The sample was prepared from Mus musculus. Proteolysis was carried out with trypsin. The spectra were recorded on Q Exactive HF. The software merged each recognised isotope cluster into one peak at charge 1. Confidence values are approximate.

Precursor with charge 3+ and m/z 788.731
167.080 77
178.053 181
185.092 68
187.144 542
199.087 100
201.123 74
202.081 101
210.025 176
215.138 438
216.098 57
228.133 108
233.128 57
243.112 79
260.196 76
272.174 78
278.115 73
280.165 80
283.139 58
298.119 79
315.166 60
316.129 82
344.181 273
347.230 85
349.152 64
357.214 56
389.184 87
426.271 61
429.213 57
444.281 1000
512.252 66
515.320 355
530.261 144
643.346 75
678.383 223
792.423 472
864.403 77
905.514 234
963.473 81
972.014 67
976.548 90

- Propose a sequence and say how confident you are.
  TLEWIGDINSDGSAINYAPSIK
Estimated confidence: 0.99

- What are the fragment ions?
  444.281: y4
187.144: a2
792.423: y7
215.138: b2
515.320: y5
344.181: b3
905.514: y8
678.383: y6
530.261: b4
228.133: internal-IN
202.081: internal-NS
976.548: y9
347.230: y3
316.129: internal-EW
298.119: internal-EW-H2O
167.080: internal-PS-H2O
260.196: y2
643.346: b5
201.123: internal-SI
278.115: internal-NY
185.092: internal-PS
512.252: b4-H2O
349.152: internal-NYA
426.271: y4-H2O
315.166: internal-INS
216.098: internal-GSA
429.213: internal-LEW

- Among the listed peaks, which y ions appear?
  y2, y3, y4, y5, y6, y7, y8 and y9.